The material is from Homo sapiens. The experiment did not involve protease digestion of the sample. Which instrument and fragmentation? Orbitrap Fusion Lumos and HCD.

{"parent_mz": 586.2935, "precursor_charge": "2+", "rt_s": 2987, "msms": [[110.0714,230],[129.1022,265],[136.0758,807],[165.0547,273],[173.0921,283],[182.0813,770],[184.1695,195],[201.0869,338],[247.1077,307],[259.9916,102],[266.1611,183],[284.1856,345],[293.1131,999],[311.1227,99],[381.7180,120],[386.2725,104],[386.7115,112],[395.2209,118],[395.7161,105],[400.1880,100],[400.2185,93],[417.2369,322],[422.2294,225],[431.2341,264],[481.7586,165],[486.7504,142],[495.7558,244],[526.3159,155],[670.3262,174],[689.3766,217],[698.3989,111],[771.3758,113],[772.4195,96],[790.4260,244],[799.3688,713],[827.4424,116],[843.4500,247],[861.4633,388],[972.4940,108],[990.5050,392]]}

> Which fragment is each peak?
y1 +Y 182.0813, y2 +E 311.1227, b2 +HK 266.1611, b4 +FL 526.3159, b5 +Y 689.3766, b6 +T 790.4260, b6^2 395.7161, b7 +A 861.4633, b7^2 431.2341, b8 +E 990.5050, b8^2 495.7558, y2-H2O 293.1131, b3-H2O 395.2209, b6-H2O 772.4195, b6-H2O^2 386.7115, b7-H2O 843.4500, b7-H2O^2 422.2294, b8-H2O 972.4940, b8-H2O^2 486.7504, TA internal 173.0921, AE internal 201.0869, H immonium 110.0714, Y immonium 136.0758

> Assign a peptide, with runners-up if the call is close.
HKFLYTAEY, 99%